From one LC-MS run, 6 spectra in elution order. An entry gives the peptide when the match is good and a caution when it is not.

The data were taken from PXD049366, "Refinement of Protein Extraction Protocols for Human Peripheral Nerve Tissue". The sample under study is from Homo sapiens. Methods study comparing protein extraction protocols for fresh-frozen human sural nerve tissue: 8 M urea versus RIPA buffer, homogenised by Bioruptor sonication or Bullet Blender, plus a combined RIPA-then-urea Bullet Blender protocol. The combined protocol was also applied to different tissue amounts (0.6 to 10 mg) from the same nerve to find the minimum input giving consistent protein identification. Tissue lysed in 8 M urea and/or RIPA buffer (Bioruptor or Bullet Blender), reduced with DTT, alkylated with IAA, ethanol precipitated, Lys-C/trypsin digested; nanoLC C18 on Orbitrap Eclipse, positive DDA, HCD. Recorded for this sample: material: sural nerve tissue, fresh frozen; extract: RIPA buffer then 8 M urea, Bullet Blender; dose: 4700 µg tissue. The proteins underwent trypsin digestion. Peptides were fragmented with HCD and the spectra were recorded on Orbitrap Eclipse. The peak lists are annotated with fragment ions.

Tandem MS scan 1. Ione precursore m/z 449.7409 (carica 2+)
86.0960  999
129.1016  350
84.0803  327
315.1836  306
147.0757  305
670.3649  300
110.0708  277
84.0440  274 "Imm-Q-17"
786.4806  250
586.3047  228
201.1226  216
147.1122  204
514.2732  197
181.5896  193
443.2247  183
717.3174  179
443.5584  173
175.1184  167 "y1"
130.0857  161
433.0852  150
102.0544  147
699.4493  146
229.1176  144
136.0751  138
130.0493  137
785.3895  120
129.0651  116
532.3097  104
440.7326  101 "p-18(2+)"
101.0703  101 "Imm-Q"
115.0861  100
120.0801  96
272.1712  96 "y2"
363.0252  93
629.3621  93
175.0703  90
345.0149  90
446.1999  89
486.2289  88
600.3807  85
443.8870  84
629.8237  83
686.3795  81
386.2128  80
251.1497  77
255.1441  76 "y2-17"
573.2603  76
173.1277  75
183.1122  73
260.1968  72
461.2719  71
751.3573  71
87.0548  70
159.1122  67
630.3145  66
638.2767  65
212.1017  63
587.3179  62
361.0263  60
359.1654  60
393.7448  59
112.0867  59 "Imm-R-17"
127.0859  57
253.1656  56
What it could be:
* SPTAQAAPR (30%)
Precursor neutral mass: 897.467 Da
Looks chimeric with: SSDRVDGPASNLK (3+, m/z 449.23): y1 147.11, b2 175.07, y2 260.20, b4 446.20, y4 461.27, y5 532.31, y6 629.36, y7 686.38, b7 717.32

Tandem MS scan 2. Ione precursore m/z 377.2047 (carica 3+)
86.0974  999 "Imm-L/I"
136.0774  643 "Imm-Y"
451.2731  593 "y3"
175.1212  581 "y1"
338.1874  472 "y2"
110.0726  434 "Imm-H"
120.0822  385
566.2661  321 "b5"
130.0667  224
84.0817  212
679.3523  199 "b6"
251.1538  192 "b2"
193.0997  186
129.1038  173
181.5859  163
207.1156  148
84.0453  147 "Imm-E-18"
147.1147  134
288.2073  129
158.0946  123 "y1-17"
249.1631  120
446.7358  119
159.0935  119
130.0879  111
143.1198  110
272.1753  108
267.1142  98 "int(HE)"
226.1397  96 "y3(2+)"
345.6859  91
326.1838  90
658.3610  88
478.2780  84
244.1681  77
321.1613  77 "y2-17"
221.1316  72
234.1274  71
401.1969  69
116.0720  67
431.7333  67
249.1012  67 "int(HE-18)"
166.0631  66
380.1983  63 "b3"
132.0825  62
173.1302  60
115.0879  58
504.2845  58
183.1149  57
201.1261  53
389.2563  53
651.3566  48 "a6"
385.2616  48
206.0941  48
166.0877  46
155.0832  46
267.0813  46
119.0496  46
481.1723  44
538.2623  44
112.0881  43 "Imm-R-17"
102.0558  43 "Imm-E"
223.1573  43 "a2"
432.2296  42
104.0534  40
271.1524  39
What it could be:
* LHEEGIIYR (90%)
Calculated mass: 1128.5928 Da
Protein: Valine--tRNA ligase (VARS1, P26640)
Precursor neutral mass: 1128.592 Da
Residues the ladder does not order: L1-H2, E4-G5

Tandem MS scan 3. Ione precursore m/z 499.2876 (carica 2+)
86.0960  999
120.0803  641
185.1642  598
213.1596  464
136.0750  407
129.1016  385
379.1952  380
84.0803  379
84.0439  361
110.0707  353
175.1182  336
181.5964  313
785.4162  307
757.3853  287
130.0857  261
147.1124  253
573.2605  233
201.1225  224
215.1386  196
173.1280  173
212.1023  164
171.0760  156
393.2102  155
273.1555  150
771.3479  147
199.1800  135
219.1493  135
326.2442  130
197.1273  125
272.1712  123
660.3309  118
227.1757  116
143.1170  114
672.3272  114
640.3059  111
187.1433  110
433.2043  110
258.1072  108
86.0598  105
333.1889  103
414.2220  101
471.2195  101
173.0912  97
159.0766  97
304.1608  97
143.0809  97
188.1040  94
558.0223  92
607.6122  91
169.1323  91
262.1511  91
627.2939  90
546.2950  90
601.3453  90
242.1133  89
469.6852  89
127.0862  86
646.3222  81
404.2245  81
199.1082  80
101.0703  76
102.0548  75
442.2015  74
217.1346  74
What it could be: not identified
Precursor neutral mass: 996.561 Da

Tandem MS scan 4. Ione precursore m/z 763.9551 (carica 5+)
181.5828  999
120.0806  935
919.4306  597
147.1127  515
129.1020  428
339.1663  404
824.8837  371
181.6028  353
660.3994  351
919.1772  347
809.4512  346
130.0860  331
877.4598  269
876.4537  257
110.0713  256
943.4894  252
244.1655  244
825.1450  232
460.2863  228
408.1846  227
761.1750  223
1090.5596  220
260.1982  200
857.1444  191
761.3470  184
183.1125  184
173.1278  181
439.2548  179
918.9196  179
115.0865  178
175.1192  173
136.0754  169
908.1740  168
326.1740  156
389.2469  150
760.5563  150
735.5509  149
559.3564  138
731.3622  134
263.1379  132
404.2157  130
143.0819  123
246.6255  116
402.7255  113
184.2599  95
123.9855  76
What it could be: no peptide assigned
Precursor neutral mass: 3814.739 Da

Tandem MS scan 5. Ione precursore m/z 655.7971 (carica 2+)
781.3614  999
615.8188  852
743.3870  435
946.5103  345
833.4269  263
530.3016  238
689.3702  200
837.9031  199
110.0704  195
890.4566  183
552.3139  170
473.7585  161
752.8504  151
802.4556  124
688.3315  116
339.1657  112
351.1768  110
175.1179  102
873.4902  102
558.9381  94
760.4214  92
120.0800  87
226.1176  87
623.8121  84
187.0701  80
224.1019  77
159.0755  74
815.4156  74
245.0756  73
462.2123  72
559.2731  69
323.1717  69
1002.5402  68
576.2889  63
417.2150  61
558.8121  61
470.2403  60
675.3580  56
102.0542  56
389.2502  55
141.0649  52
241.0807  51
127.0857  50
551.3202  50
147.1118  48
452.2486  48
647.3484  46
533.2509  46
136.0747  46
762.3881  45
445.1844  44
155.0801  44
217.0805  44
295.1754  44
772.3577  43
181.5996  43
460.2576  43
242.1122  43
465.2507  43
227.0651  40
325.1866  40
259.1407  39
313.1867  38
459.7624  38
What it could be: not identified
Precursor neutral mass: 1309.580 Da

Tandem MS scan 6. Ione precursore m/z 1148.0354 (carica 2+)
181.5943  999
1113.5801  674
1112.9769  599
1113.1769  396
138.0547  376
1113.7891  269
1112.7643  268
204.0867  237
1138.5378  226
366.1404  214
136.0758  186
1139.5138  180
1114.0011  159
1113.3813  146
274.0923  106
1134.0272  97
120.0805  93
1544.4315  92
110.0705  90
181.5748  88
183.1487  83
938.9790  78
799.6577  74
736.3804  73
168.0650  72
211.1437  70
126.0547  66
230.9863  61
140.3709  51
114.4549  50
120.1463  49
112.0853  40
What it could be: unidentified
Precursor neutral mass: 2294.056 Da